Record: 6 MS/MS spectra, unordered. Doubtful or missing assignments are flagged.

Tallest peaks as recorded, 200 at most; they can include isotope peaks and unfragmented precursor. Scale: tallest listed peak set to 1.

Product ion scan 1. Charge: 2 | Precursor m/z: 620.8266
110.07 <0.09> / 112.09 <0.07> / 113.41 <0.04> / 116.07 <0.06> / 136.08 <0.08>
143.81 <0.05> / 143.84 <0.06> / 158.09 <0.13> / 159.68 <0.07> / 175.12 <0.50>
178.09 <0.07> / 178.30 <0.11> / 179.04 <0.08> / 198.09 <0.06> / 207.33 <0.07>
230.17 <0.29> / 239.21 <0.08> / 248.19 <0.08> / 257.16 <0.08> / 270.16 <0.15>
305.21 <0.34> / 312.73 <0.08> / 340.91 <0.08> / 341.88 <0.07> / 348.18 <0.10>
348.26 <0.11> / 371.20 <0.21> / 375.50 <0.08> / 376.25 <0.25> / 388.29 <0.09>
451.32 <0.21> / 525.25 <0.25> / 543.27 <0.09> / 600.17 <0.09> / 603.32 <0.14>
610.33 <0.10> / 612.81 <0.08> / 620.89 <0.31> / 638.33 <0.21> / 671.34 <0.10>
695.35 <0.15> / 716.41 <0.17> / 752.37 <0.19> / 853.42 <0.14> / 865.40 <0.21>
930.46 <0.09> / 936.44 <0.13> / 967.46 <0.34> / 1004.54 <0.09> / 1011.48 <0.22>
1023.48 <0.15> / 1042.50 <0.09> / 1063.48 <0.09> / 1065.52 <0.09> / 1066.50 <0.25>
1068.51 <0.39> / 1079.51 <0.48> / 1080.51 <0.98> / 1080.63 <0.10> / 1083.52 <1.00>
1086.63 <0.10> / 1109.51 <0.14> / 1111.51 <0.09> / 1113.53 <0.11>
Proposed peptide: [+304.2071]-AC[+45.9877]IGGTNVR (0.90)
Marked peaks:
112.09  imm. R-NH3
158.09  y1-NH3+
175.12  y1+
257.16  y2-NH3+
305.21  intact tag
348.26  a1+
371.20  y3-NH3+
376.25  b1+
525.25  b2+
603.32  y6+
610.33  a3+
638.33  b3+
695.35  b4+
716.41  y7+
752.37  b5+
853.42  b6+
865.40  y8+
967.46  b7+

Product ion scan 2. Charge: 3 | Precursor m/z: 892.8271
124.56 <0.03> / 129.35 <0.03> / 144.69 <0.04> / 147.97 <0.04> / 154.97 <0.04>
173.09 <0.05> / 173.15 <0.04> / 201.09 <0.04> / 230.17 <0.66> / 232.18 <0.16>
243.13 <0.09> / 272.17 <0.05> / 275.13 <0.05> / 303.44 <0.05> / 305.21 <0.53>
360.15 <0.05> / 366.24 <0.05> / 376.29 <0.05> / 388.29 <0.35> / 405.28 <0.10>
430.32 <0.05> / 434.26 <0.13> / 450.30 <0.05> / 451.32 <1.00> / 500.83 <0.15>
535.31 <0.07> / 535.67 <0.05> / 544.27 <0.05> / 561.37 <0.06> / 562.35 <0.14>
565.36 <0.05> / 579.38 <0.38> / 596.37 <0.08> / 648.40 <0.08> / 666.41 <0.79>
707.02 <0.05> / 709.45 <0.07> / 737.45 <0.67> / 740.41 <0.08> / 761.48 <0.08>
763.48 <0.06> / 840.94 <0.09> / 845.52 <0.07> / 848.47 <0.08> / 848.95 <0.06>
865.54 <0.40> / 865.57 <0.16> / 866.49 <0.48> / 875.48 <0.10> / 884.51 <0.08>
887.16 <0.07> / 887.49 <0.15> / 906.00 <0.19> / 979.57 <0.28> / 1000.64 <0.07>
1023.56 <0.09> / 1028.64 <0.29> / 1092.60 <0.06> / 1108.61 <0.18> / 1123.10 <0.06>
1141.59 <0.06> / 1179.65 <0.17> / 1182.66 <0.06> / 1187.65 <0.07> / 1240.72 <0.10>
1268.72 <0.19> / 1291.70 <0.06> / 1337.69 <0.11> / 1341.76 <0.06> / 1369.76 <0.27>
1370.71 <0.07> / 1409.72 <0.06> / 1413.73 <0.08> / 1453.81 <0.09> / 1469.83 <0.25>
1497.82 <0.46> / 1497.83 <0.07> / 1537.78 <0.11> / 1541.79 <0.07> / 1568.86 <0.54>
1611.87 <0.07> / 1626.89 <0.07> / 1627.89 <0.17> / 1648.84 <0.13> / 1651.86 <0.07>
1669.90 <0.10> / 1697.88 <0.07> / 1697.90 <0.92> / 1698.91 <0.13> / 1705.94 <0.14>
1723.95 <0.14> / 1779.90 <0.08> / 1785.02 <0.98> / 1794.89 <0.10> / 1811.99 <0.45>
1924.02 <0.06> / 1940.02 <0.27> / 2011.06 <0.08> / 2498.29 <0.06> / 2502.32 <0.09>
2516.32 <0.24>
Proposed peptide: [TMTpro]-QK[TMTpro]YE[Dehydrated]ETQAELEASQK[TMTpro] (0.45); or [TMTpro]-QK[TMTpro]YEE[Dehydrated]TQAELEASQK[TMTpro] (0.45)
Taxon: Mus musculus
Marked peaks (top candidate):
173.09  internal AE-CO
201.09  internal AE
243.13  internal EL
305.21  intact tag
405.28  a1+
451.32  y1+
561.37  y2-H2O+
562.35  y2-NH3+
579.38  y2+
596.37  internal K[TMTpro]Y
648.40  y3-H2O+
666.41  y3+
737.45  y4+
740.41  b7-H2O++
840.94  b9-NH3++
848.47  y5-H2O+
865.57  b2+
866.49  y5+
887.16  precursor-NH3+++
887.49  precursor-NH3+++ M+1
906.00  b10++
979.57  y6+
1000.64  a3+
1028.64  b3+
1108.61  y7+
1179.65  y8+
1240.72  a5+
1268.72  b5+
1341.76  a6+
1369.76  b6+
1469.83  a7+
1497.82  b7+
1568.86  b8+
1648.84  y12+
1669.90  a9+
1697.90  b9+
1698.91  b9+ M+1
1940.02  b11+
2011.06  b12+

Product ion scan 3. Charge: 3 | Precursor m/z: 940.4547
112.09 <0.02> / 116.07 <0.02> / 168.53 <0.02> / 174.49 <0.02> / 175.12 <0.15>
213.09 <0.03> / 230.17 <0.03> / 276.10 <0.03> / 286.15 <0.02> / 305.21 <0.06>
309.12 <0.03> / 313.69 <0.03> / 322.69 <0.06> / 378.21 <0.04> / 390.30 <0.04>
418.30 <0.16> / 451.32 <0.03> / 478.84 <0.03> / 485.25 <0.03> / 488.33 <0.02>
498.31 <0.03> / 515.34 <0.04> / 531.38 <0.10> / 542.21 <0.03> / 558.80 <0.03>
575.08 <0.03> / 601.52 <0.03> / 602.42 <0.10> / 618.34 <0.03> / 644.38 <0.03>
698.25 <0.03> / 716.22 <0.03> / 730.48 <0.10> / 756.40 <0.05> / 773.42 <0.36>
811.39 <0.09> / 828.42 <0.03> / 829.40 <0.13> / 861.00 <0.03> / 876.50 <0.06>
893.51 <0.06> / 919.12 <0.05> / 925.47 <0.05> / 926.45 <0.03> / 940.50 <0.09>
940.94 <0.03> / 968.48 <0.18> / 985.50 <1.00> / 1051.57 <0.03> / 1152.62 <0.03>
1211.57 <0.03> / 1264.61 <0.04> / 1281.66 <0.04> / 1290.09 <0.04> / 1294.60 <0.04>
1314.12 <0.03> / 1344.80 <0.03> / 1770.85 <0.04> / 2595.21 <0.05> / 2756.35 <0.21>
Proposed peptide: [TMTpro]-ILAQM[Dioxidation]TGTEYM[Oxidation]QDPDEEALRR (0.90)
Elemental formula: C111[13C]7H192N30[15N]2O43S2
Precursor mass error: -0.5 ppm
Taxon: Mus musculus
Marked peaks:
112.09  imm. R-NH3
175.12  y1+
213.09  internal DP
276.10  internal M[Oxidation]Q
305.21  intact tag
313.69  y5-H2O++
322.69  y5++
378.21  y6-H2O++
390.30  a1+
418.30  b1+
498.31  y4-NH3+
515.34  y4+
531.38  b2+
542.21  internal PDEEA
602.42  b3+
644.38  y5+
730.48  b4+
756.40  y6-NH3+
773.42  y6+
893.51  b5+
919.12  precursor-CH4SO+++
968.48  y8-NH3+
985.50  y8+
1051.57  b7+
1152.62  b8+
1211.57  y10-NH3+
1281.66  b9+
1314.12  b20-H2O++
1770.85  b13-CH4SO+

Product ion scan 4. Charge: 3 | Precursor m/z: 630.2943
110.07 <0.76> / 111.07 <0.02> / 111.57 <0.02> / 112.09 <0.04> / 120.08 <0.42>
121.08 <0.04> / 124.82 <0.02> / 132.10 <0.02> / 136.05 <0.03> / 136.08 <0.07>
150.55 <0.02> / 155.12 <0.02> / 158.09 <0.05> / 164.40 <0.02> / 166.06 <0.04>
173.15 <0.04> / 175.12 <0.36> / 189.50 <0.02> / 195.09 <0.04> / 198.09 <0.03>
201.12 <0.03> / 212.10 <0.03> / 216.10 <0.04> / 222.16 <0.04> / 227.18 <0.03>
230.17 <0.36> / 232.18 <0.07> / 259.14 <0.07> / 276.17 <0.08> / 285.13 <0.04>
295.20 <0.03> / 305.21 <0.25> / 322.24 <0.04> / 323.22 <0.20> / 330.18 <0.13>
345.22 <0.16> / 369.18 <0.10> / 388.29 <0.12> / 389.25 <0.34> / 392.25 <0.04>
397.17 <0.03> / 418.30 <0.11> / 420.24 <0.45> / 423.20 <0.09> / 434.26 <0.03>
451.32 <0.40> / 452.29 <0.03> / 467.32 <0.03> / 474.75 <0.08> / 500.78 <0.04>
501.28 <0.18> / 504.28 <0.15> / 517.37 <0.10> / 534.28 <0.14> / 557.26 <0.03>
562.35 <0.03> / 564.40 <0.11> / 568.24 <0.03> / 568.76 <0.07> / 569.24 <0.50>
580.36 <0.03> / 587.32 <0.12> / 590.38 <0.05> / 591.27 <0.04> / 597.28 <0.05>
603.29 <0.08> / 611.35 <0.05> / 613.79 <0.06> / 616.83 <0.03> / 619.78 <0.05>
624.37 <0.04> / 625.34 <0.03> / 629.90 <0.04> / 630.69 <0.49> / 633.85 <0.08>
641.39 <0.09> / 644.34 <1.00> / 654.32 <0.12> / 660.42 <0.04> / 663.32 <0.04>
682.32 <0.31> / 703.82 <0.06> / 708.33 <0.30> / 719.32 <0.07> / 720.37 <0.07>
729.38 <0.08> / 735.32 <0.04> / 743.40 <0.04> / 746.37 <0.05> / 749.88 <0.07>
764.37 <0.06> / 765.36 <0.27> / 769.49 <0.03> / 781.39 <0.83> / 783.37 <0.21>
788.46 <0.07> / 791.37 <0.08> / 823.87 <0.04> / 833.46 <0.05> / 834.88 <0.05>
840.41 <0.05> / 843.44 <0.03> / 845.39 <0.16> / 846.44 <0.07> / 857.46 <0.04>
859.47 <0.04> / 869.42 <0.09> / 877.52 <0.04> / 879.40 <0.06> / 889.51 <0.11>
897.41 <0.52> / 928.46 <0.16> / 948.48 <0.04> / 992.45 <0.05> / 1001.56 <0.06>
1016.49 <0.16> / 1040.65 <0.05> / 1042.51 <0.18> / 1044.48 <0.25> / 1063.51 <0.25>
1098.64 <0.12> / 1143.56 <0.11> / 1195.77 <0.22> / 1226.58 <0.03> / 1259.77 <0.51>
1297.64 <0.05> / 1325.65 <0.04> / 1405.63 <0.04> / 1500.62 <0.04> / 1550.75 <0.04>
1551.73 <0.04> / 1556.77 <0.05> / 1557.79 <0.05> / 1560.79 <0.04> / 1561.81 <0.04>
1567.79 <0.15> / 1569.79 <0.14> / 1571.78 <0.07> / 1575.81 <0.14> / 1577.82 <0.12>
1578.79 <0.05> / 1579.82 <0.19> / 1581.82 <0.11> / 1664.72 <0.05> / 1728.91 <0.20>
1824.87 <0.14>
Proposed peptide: [+304.2071]-N[+0.9840]C[+45.9877]LTNFHGM[+15.9949]DLTR (0.90)
Marked peaks:
110.07  imm. H
111.07  imm. H M+1
112.09  imm. R-NH3
120.08  imm. F
121.08  imm. F M+1
158.09  y1-NH3+
175.12  y1+
259.14  y2-NH3+
276.17  y2+
305.21  intact tag
389.25  y3+
392.25  a1+
420.24  b1+
423.20  y7++
504.28  y4+
569.24  b2+
587.32  y5-CH4SO+
591.27  b7++
619.78  b8++
644.34  y6-CH4SO+
654.32  a3+
682.32  b3+
708.33  y6+
735.32  y12++
765.36  b4-H2O+
781.39  y7-CH4SO+
783.37  b4+
845.39  y7+
869.42  a5+
879.40  b5-H2O+
897.41  b5+
928.46  y8-CH4SO+
992.45  y8+
1016.49  a6+
1042.51  y9-CH4SO+
1044.48  b6+
1143.56  y10-CH4SO+
1405.63  y12-CH4SO+
1500.62  b10+

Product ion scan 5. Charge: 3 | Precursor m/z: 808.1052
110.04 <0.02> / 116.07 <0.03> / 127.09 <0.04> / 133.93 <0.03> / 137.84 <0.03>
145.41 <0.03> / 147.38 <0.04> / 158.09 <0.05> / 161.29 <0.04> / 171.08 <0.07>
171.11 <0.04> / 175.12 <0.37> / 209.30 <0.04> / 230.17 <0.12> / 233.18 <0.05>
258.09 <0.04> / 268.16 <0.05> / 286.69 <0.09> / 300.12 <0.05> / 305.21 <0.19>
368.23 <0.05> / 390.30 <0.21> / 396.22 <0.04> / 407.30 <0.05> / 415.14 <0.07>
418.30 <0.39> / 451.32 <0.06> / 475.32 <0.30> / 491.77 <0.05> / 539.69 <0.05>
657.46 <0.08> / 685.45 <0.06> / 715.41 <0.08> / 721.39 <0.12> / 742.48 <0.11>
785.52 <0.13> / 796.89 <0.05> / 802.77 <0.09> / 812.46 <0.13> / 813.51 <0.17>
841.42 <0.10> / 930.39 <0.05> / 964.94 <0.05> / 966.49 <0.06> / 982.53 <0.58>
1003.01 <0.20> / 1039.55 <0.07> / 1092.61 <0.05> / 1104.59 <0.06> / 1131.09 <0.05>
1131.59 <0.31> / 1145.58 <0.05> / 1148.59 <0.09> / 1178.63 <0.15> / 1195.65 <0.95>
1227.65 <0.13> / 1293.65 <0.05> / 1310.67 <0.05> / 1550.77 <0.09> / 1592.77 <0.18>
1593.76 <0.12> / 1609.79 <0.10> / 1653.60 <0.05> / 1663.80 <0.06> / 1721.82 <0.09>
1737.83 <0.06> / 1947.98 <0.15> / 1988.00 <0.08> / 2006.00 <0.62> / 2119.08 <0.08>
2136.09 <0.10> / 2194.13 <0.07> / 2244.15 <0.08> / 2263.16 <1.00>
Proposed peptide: [TMTpro]-LGPLGAP[Oxidation]GEDGRP[Oxidation]GPP[Oxidation]GSIGIR (0.70)
Marked peaks:
158.09  y1-NH3+
171.08  internal P[Oxidation]G
171.11  internal LG
175.12  y1+
268.16  internal GPL
300.12  internal P[Oxidation]GE
305.21  intact tag
390.30  a1+
415.14  internal P[Oxidation]GED
418.30  b1+
475.32  b2+
491.77  y10++
657.46  a4+
685.45  b4+
715.41  y7+
742.48  b5+
785.52  a6+
796.89  y16-NH3++
812.46  y8+
813.51  b6+
982.53  y10+
1003.01  y21++
1039.55  b19++
1178.63  y12-NH3+
1195.65  y12+
1227.65  b10+
1293.65  y13-NH3+
1310.67  y13+
1592.77  y16-NH3+
1593.76  y16-NH3+ M+1
1609.79  y16+
1663.80  y17-NH3+
1737.83  y18+
1947.98  y20+
1988.00  y21-NH3+

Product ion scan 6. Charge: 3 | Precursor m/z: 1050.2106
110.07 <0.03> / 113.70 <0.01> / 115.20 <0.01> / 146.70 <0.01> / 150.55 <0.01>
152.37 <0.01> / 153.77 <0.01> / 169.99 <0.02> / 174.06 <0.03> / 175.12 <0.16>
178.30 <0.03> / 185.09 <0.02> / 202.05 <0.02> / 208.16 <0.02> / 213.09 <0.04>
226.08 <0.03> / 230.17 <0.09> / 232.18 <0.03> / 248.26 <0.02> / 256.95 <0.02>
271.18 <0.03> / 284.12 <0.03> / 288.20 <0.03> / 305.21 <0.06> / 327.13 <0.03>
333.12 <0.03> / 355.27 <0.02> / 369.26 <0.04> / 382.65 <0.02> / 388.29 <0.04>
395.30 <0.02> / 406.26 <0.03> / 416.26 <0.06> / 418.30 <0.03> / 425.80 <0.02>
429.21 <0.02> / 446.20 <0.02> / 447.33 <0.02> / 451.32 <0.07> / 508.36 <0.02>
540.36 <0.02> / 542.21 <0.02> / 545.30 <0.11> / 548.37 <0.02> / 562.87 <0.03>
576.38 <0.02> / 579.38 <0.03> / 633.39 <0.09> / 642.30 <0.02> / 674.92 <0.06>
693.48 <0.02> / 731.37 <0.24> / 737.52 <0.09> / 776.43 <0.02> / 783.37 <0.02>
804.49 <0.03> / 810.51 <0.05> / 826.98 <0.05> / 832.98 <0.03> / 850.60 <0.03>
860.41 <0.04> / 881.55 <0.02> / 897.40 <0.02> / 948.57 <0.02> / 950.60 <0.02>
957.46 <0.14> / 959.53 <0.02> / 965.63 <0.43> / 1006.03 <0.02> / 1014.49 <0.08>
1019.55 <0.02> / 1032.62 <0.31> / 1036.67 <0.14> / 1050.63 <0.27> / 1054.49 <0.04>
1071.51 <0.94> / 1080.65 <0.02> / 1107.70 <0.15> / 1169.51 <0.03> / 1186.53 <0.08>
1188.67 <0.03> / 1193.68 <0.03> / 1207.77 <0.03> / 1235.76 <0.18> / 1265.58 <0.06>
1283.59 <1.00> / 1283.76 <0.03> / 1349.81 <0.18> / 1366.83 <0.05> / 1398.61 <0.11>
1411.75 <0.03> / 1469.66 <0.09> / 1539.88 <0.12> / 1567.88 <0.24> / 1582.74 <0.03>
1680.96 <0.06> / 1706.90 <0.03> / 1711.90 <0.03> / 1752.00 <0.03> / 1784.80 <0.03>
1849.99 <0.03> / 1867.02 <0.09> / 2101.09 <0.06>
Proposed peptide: [TMTpro]-K[TMTpro]IDAAQNW[Dioxidation]LADPNGGPEGEEQIR (0.90)
Elemental formula: C123[13C]14H216N34[15N]4O46
Precursor mass error: +0.6 ppm
Taxon: Mus musculus
Marked peaks:
175.12  y1+
185.09  internal DP-CO
213.09  internal DP
271.18  y2-NH3+
284.12  internal ADP
288.20  y2+
305.21  intact tag
327.13  internal DPN
333.12  internal NW[Dioxidation]
369.26  b1++
416.26  y3+
425.80  b2++
446.20  internal NW[Dioxidation]L
542.21  internal PEGEE
545.30  y4+
731.37  y6+
737.52  b1+
850.60  b2+
860.41  y7+
957.46  y8+
965.63  b3+
1014.49  y9+
1036.67  b4+
1054.49  y10-NH3+
1071.51  y10+
1107.70  b5+
1207.77  a6+
1235.76  b6+
1265.58  y12-NH3+
1349.81  b7+
1539.88  a8+
1567.88  b8+
1680.96  b9+
1752.00  b10+
1849.99  b11-NH3+
1867.02  b11+

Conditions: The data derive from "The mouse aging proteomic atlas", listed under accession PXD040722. The sample derives from Mus musculus. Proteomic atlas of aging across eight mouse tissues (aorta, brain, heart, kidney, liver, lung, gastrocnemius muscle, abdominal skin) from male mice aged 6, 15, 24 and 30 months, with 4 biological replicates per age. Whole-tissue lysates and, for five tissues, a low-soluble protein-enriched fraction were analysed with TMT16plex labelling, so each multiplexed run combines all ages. Proteins were subjected to digestion with trypsin. Spectrometer: Orbitrap Fusion Lumos.